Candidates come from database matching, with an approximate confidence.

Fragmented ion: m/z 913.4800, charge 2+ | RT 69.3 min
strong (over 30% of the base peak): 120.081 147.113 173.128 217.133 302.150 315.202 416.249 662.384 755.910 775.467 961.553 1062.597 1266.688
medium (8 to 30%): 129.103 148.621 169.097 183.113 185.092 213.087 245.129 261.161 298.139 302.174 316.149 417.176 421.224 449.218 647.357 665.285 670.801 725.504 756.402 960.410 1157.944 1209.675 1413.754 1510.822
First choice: VTDPFGFTWIFVTPAK
Probability: 99%
Modified residues: none
Elemental formula: C91H128N18O22
Calculated monoisotopic mass: 1824.9451 Da
Precursor error: +0.2 ppm
Share of listed intensity explained: 86%
Bond coverage: 11 of 15
Precursor neutral mass: 1824.945 Da
Residues whose order the peaks leave open: V1-D3, F11-V12, P14-A15
Fragment matches:
mz,ion
147.113,y1
315.202,y3
416.249,y4
662.384,y6
775.467,y7
961.553,y8
1062.597,y9
1209.675,y10
1266.688,y11
1413.754,y12
1510.822,y13
755.910,y13^2
316.149,b3
129.103,y1-H2O
183.113,b2-H2O
298.139,b3-H2O
173.128,a2
169.097,internal-PA
185.092,internal-DP-CO
213.087,internal-DP
217.133,internal-PF-CO
245.129,internal-PF
261.161,internal-IF
302.150,internal-PFG
417.176,internal-DPFG
449.218,internal-PFGF
120.081,Imm-F

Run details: The sample: organism: Brassica napus; material: rapeseed protein isolate; extract: alkaline extraction, acid precipitation, soluble at pH 7.2, ultrafiltration 3 kDa. Peptides were generated by digestion with trypsin. Peptides were fragmented with HCD and the spectra were recorded on Orbitrap Exploris 480.